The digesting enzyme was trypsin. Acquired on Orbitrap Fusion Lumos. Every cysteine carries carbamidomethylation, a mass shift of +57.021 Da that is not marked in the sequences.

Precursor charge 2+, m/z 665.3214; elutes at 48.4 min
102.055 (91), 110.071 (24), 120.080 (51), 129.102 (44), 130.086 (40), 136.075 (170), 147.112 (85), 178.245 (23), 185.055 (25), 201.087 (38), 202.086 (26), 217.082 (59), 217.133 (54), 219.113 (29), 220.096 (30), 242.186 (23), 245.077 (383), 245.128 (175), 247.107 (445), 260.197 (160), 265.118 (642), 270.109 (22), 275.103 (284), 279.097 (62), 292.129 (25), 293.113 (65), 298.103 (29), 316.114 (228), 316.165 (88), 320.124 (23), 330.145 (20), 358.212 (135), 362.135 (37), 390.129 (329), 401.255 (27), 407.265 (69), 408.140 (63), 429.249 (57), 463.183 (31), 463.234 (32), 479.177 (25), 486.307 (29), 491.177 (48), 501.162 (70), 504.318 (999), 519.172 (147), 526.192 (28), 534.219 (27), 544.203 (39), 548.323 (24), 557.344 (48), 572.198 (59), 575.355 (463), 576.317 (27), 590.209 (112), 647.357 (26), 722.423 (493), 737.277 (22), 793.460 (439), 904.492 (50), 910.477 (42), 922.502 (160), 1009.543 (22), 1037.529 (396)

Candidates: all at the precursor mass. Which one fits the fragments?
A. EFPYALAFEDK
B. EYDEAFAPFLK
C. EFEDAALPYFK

B
Count the b and y ions that match: 1 for A, 11 for B and 1 for C.

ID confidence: 0.99
Explained peaks:
m/z 102.055: a1
m/z 120.080: Imm-F
m/z 129.102: y1-H2O
m/z 130.086: y1-NH3
m/z 136.075: Imm-Y
m/z 147.112: y1
m/z 201.087: internal EA
m/z 217.082: internal DE-CO
m/z 217.133: internal PF-CO
m/z 219.113: internal AF
m/z 242.186: y2-H2O
m/z 245.077: internal DE
m/z 245.128: internal PF
m/z 260.197: y2
m/z 265.118: a2
m/z 275.103: b2-H2O
m/z 279.097: internal YD
m/z 293.113: b2
m/z 298.103: internal DEA-H2O
m/z 316.114: internal DEA
m/z 316.165: internal FAP
m/z 358.212: internal PFL
m/z 390.129: b3-H2O
m/z 407.265: y3
m/z 408.140: b3
m/z 429.249: internal APFL
m/z 463.183: internal DEAF
m/z 463.234: internal FAPF
m/z 479.177: internal YDEA
m/z 486.307: y4-H2O
m/z 504.318: y4
m/z 519.172: b4-H2O
m/z 575.355: y5
m/z 590.209: b5-H2O
m/z 722.423: y6
m/z 737.277: b6-H2O
m/z 793.460: y7
m/z 904.492: y8-H2O
m/z 922.502: y8
m/z 1037.529: y9